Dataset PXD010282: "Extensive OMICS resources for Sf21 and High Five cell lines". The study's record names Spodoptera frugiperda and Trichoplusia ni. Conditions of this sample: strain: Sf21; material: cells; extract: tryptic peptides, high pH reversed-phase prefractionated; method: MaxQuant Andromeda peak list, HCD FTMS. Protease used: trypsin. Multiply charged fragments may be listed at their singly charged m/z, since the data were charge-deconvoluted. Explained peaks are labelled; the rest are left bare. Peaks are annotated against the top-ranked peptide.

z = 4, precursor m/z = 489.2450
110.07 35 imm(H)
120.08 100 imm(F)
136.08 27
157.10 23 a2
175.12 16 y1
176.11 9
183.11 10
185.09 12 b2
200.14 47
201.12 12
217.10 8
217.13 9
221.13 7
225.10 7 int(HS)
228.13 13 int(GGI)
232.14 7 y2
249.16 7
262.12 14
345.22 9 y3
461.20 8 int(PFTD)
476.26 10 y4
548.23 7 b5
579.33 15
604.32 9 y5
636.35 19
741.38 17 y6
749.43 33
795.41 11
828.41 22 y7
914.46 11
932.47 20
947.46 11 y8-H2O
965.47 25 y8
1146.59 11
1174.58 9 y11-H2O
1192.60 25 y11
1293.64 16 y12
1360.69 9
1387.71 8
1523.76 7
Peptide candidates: {"SPFTDLTGGIHSHQMLGR": "secure"}
Calculated mass: 1952.9527 Da
Intensity explained: 56%
Backbone bonds with an ion: 12 of 17
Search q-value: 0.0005
From protein: NADH dehydrogenase [ubiquinone] iron-sulfur protein 5 isoform X1 (LOC118266017, A0A2H1VWD5)
Residues: 43-60
Protein's organism: Spodoptera frugiperda
Precursor neutral mass: 1952.951 Da
Order not shown by the fragments: S1-P2, F3-D5, G8-I10